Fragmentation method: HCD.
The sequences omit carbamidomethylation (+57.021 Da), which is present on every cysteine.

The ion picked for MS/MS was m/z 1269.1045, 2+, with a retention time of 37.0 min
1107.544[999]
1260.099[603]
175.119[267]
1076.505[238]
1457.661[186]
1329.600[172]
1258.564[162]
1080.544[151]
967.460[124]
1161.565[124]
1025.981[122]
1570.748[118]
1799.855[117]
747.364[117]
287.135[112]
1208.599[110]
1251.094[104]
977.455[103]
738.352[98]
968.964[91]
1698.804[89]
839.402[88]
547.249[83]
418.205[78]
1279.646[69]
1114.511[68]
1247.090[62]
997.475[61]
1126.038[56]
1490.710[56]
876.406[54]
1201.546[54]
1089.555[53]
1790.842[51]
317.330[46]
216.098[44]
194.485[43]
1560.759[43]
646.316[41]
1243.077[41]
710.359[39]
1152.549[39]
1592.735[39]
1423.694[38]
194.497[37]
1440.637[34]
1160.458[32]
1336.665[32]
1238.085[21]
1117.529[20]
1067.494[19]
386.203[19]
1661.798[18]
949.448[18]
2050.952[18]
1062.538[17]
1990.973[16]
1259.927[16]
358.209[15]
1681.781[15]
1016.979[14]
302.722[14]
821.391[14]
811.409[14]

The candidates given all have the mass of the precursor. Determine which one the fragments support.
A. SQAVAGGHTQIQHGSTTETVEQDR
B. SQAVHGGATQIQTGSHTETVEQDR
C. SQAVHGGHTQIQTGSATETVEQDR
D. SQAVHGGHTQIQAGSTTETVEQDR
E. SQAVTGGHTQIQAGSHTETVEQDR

Best fit: E
b and y ions matched: 17 for A, 23 for B, 17 for C, 17 for D and 37 for E.

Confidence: 0.99
Labelled peaks:
- y_1, 175.119
- b_2, 216.098
- b_3, 287.135
- a_4, 358.209
- b_4, 386.203
- y_3, 418.205
- y_4, 547.249
- y_5, 646.316
- a_8, 710.359
- b_8, 738.352
- y_6, 747.364
- a_9, 811.409
- b_9-H2O, 821.391
- b_9, 839.402
- y_7, 876.406
- b_10-H2O, 949.448
- b_10, 967.460
- y_17++, 968.964
- y_8, 977.455
- y_18++, 997.475
- y_19-H2O++, 1016.979
- y_19++, 1025.981
- b_11-H2O, 1062.538
- y_20-H2O++, 1067.494
- y_20++, 1076.505
- b_11, 1080.544
- y_9, 1114.511
- y_21-NH3++, 1117.529
- y_21++, 1126.038
- y_22-H2O++, 1152.549
- y_22++, 1161.565
- y_10, 1201.546
- b_12, 1208.599
- y_11, 1258.564
- parent-H2O++, 1260.099
- b_13, 1279.646
- y_12, 1329.600
- b_14, 1336.665
- b_15, 1423.694
- y_13-NH3, 1440.637
- y_13, 1457.661
- b_16, 1560.759
- y_14, 1570.748
- b_17, 1661.798
- y_15-NH3, 1681.781
- y_15, 1698.804
- b_18, 1790.842
- y_16, 1799.855
- b_20, 1990.973
- y_19, 2050.952